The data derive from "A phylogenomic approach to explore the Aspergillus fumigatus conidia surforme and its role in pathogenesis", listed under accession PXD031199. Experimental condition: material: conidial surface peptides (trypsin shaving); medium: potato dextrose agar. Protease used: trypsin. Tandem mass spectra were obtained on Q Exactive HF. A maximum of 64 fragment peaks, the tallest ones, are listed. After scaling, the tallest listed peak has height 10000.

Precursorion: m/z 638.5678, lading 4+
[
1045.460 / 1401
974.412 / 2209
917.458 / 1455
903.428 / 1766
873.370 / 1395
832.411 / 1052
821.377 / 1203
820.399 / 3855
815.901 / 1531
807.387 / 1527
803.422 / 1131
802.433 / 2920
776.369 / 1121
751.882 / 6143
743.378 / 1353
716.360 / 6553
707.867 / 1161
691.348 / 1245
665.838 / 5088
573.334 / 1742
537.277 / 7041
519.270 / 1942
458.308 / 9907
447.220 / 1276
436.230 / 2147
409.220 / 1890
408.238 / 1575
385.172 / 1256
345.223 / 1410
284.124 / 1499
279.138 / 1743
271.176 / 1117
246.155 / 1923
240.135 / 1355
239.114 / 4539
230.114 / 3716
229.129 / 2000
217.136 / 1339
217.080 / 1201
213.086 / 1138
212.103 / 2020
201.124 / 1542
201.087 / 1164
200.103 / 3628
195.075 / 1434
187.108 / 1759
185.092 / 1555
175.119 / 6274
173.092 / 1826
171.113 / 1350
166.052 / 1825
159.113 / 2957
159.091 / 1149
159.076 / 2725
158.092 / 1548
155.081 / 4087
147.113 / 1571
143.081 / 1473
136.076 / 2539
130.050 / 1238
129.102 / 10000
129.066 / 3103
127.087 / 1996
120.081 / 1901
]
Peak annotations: 458.308 [y(4)] | 537.277 [b(6)] | 716.360 [y(14) 2+] | 175.119 [y(1)] | 751.882 [y(15) 2+] | 665.838 [y(13) 2+] | 239.114 [internal-HT] | 155.081 [internal-PG] | 820.399 [b(9)] | 230.114 [internal-TQ] | 200.103 [b(3)] | 129.066 [b(2)] | 802.433 [y(8)] | 159.076 [internal-TG] | 436.230 [b(5)] | 212.103 [internal-TQ-H2O] | 229.129 [y(2)-NH3] | 127.087 [internal-PG-CO] | 519.270 [b(6)-H2O] | 246.155 [y(2)] | 409.220 [internal-AVHT] | 173.092 [internal-AT] | 903.428 [b(10)-H2O] | 573.334 [y(5)] | 408.238 [a(5)] | 158.092 [y(1)-NH3] | 815.901 [y(16) 2+] | 807.387 [y(16)-NH3 2+] | 284.124 [internal-PGE] | 143.081 [internal-AA] | 917.458 [y(9)] | 345.223 [y(3)] | 171.113 [internal-AV] | 385.172 [internal-TPGE] | 691.348 [b(8)] | 201.087 [internal-AE]
Putative peptide: GAAVHTPGETQATGAERDGTADLVAR [confident, 99%]
Theoretical neutral mass: 2550.2423 Da
Error: -0.1 ppm
Cleavages seen: 17 of 25
Precursor neutral mass: 2550.242 Da
Order not fixed by the main ion series: G1-A2, V4-H5, P7-G8, G14-R17, G19-A21